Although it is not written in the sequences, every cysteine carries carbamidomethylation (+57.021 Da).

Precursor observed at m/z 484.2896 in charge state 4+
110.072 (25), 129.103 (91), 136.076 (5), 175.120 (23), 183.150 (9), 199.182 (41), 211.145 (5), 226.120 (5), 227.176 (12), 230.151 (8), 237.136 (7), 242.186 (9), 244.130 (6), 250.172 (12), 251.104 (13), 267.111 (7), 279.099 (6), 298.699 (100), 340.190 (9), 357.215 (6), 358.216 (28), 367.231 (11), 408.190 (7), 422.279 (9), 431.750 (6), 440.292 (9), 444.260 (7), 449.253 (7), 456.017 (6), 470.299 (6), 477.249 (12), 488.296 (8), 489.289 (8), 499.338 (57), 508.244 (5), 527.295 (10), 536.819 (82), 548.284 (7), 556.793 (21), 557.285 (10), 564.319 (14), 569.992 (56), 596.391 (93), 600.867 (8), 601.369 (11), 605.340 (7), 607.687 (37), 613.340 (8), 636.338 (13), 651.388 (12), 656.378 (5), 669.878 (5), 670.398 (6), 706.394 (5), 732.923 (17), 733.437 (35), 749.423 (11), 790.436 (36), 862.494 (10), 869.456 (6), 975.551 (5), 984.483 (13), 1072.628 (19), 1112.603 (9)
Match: ILKDYTKPLEHPPVKR
Certainty: 0.99
Elemental formula: C90H148N24O23
Calculated mass: 1933.1149 Da
Error: +7.4 ppm
Protein's organism: Homo sapiens
Observed mass: 1933.129 Da
Stretches of unproven order: K7-P8, P13-K15
Identified fragments: y1 (175.120), y4 (499.338), y4^2+ (250.172), y5 (596.391), y5^2+ (298.699), y6^2+ (367.231), y8^2+ (488.296), y10^2+ (600.867), y11^2+ (651.388), y12^2+ (732.923), y13^2+ (790.436), y13^3+ (527.295), y14^3+ (569.992), y15^3+ (607.687), y15^4+ (456.017), b2 (227.176), b4 (470.299), b9^3+ (358.216), b11^2+ (669.878), a2 (199.182), int(PL-CO) (183.150), int(PL) (211.145), int(TK) (230.151), int(LK) (242.186), int(KD) (244.130), int(DY-CO) (251.104), int(EH) (267.111), int(DY) (279.099), int(PLE) (340.190), int(LKD) (357.215), int(PPVK) (422.279), int(TKPL) (440.292), int(PLEH) (477.249), int(KDYT) (508.244), immonium H (110.072), immonium Y (136.076), y10^2+ isotope (601.369)

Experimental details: Sampled organism(s): Homo sapiens. Peptides were produced with trypsin as the protease. The technique used to fragment the peptides was HCD.